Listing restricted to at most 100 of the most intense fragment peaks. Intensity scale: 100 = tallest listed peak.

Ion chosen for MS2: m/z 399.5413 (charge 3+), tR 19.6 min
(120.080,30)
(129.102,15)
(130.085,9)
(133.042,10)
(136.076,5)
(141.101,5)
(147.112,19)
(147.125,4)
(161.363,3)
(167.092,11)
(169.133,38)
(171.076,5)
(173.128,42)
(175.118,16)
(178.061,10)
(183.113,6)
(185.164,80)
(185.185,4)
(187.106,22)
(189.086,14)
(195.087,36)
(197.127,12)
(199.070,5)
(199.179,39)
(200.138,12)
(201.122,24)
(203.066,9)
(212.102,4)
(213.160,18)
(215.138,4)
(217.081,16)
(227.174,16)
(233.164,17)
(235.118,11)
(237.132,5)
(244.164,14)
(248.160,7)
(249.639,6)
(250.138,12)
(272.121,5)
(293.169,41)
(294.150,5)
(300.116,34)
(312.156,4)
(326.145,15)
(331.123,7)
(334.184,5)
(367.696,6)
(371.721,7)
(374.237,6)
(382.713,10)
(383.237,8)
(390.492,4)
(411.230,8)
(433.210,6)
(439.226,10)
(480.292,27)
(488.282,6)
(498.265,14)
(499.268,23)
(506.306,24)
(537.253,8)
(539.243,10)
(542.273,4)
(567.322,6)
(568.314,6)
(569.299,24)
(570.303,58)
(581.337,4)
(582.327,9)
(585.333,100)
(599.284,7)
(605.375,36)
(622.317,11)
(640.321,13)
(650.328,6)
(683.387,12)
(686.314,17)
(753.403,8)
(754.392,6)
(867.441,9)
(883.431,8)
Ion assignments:
ion	m/z
y1	147.11
y3	383.24
y4	480.29
y5	640.32
y6	753.40
y7	867.44
y9^2	542.27
b2	201.12
y1-H2O	129.10
y1-NH3	130.09
b2-H2O	183.11
b3-H2O	312.16
a2	173.13
Imm-C(cam)	133.04
Sequence: LSENIC[+57.0215]PHVK, strong
Formula: C51H85N15O16S
Theoretical neutral mass: 1195.6019 Da
Error: +0.1 ppm
Source protein: Kinesin-like protein (bmk-1, G5ECF4)
Protein positions: 557-566

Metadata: The sample is from Caenorhabditis elegans. Sample conditions: material: embryos; treatment: heat stress (26 °C); extract: GFP-Trap immunoprecipitation. Protein digestion was performed with trypsin. The mass spectrometer used was Orbitrap Exploris 480, with HCD as the fragmentation method.